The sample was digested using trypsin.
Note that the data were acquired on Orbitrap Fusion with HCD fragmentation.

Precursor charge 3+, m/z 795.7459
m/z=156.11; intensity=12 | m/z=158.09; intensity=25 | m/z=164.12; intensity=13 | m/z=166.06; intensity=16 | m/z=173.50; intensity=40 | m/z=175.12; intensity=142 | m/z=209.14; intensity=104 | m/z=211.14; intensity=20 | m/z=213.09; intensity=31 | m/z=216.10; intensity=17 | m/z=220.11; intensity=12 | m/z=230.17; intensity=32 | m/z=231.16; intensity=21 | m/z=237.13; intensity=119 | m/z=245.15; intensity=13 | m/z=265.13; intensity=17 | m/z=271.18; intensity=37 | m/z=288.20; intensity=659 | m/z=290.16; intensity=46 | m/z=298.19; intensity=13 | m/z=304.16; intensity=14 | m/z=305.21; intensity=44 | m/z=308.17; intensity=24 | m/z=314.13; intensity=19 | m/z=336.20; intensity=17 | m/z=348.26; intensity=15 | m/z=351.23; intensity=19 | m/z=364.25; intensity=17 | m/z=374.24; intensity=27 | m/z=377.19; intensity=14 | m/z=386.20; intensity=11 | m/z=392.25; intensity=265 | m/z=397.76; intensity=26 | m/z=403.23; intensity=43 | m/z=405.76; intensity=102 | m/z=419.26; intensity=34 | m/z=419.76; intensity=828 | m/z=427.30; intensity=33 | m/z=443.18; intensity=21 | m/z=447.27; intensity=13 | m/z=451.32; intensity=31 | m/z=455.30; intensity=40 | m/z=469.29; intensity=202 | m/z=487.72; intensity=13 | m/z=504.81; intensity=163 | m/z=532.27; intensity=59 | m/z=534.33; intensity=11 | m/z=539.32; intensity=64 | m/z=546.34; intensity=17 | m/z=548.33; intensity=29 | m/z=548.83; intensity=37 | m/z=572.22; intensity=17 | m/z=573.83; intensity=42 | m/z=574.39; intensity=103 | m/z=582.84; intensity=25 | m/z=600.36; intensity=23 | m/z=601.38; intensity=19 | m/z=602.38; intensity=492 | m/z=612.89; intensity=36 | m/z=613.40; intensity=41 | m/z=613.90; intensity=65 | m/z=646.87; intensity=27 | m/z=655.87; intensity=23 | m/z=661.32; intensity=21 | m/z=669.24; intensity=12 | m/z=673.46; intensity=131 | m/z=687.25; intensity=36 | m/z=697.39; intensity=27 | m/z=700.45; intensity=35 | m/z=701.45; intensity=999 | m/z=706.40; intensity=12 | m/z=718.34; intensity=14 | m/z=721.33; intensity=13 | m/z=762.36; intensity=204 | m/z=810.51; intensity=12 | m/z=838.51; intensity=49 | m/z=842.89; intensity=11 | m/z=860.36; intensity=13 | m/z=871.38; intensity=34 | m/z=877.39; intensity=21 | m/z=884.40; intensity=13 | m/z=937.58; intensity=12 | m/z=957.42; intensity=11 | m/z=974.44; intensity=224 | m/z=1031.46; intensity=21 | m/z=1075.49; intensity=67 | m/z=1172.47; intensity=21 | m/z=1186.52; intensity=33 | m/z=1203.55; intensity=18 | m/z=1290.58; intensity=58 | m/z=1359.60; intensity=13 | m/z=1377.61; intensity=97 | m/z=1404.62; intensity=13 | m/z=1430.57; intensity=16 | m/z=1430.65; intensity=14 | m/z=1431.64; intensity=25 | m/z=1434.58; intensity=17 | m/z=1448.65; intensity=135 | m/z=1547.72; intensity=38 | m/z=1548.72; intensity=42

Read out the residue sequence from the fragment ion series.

Taking the precursor at m/z 795.7459 with its charge of 3+, we get a neutral mass of 2384.216 Da.

y ions: C-terminus first, starting mass water plus a proton (19.018):
y1 175.12: +156.10 = R
y2 288.20: +113.08 = L/I
y3 403.23: +115.03 = D
y4 532.27: +129.04 = E
y5 661.32: +129.05 = E
y6 762.36: +101.04 = T
y7 877.39: +115.03 = D
y8 974.44: +97.05 = P
y9 1075.49: +101.05 = T
y10 1203.55: +128.06 = Q
y11 1290.58: +87.03 = S
y12 1377.61: +87.03 = S
y13 1448.65: +71.04 = A
y14 1547.72: +99.07 = V
MH+ exceeds the last y ion by 837.50, corresponding to a gap, left open

Take a proton (1.007) as the start and read the b series from the N-terminus:
b1 392.25: +391.24 = S with the terminal +304.21
b3 602.38: +210.13 = a gap consistent with L/I + P
b4 701.45: +99.07 = V
b5 838.51: +137.06 = H
b6 937.58: +99.07 = V

Sequence with mass gaps: [TMTpro]-S(210.13 Da)VHVASSQTPDTEEDLR. L stands for leucine or isoleucine, which have the same mass.

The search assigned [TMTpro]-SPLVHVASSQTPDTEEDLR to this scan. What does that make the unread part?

Gap 210.13 -> PL (210.137)
Total: 2384.214 Da calculated, 2384.216 Da from the precursor.

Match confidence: confident
Peak identities: 158.09 y1-NH3+ | 175.12 y1+ | 209.14 int. VH-CO | 211.14 int. PL | 213.09 int. PD | 216.10 int. SQ | 237.13 int. VH | 271.18 y2-NH3+ | 288.20 y2+ | 305.21 cleaved tag | 308.17 int. HVA | 314.13 int. TPD | 336.20 int. VHV | 364.25 a1+ | 386.20 y3-NH3+ | 392.25 b1+ | 403.23 y3+ | 419.76 b5++ | 443.18 int. PDTE | 447.27 int. PLVH | 469.29 b6++ | 487.72 y8++ | 504.81 b7++ | 532.27 y4+ | 539.32 b8-H2O++ | 546.34 int. PLVHV | 548.33 b8++ | 548.83 b8++ iso1 | 572.22 int. PDTEE | 574.39 a3+ | 582.84 b9-H2O++ | 602.38 b3+ | 646.87 b10-H2O++ | 655.87 b10++ | 661.32 y5+ | 673.46 a4+ | 687.25 int. PDTEED | 697.39 b11-H2O++ | 701.45 b4+ | 706.40 b11++ | 762.36 y6+ | 810.51 a5+ | 838.51 b5+ | 842.89 y15++ | 860.36 y7-NH3+ | 877.39 y7+ | 937.58 b6+ | 957.42 y8-NH3+ | 974.44 y8+ | 1075.49 y9+ | 1186.52 y10-NH3+ | 1203.55 y10+ | 1290.58 y11+ | 1359.60 y12-H2O+ | 1377.61 y12+ | 1430.65 y13-H2O+ | 1448.65 y13+ | 1547.72 y14+ | 1548.72 y14+ iso1